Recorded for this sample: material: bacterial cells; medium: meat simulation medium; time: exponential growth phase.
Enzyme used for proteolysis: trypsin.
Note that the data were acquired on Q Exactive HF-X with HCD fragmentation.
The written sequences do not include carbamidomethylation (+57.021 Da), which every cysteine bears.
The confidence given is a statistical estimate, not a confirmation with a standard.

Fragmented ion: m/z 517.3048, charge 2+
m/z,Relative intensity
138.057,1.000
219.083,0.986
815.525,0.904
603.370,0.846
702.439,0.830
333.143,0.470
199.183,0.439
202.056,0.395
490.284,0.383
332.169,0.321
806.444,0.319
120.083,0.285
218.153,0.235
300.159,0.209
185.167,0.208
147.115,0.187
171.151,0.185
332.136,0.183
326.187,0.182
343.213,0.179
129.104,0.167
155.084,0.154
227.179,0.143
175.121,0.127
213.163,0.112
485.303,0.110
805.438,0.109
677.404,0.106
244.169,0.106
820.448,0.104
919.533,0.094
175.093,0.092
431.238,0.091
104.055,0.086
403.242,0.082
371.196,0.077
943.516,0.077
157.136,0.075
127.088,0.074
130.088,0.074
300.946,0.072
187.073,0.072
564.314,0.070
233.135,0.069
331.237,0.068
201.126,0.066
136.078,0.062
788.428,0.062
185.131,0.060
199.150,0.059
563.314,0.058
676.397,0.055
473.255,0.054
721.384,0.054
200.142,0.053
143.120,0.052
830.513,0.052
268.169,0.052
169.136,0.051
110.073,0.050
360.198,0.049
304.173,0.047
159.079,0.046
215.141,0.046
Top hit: AM[Oxidation]IVIFPAR (confidence 99%)
Modifications: oxidation on M2
Calculated mass: 1032.5790 Da
Error: +15.5 ppm
Share of listed intensity explained: 50%
Bonds covered: 6 of 8
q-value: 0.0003
Peak identities: 175.121 y(1) | 343.213 y(3) | 490.284 y(4) | 603.370 y(5) | 702.439 y(6) | 815.525 y(7) | 219.083 b(2) | 332.169 b(3) | 431.238 b(4) | 326.187 y(3)-17 | 473.255 y(4)-17 | 155.084 b(2)-64 | 268.169 b(3)-64 | 304.173 a(3) | 403.242 a(4) | 485.303 prec-64(2+) | 185.167 internal-IV-28 | 213.163 internal-IV | 360.198 internal-M[Oxidation]IV | 104.055 Imm-M | 120.083 Imm-F